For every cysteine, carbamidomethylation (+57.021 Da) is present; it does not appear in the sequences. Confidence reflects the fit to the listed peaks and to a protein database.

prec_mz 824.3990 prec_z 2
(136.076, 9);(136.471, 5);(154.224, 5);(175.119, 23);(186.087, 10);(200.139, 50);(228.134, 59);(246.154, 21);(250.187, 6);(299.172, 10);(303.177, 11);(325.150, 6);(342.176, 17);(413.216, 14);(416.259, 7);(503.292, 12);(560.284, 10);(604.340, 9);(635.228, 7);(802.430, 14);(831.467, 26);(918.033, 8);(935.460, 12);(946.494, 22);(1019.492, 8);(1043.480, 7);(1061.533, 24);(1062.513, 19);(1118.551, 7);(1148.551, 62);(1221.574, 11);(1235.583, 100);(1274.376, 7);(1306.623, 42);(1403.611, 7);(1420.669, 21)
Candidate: NLNASSN[+0.9840]DLNTSLQR
Assignment confidence: confident
Modifications: deamidation on N7
Elemental formula: C65H110N22O28
Calculated mass: 1646.7860 Da
Mass error: -1.5 ppm
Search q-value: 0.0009
Organism: Pseudomonas aeruginosa
Observed mass: 1646.783 Da
Order taken from the database: N1-L2, S6-N7, L9-N10
Fragment ions:
y11: 1235.583
y10: 1148.551
b2: 228.134
a2: 200.139
y12: 1306.623
y7: 831.467
y1: 175.119
y8: 946.494
y13: 1420.669
b3: 342.176
b4: 413.216
y4: 503.292
y2: 303.177
NA internal: 186.087
LNA internal: 299.172
y5: 604.340
y3: 416.259
b3-NH3: 325.150

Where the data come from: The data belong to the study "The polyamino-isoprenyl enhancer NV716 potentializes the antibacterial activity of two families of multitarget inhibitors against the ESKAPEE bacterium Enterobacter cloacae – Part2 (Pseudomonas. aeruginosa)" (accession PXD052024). Organism of origin: Pseudomonas aeruginosa BWHPSA046. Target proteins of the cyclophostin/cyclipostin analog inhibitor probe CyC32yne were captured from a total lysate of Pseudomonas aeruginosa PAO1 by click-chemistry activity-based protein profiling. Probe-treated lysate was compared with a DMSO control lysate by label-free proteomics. Sample conditions: strain: PAO1; material: total cell lysate; extract: streptavidin enrichment of desthiobiotin-clicked proteins. Digestion: trypsin. The instrument was Q Exactive Plus. Note that fragments of known charge are reported as if singly charged.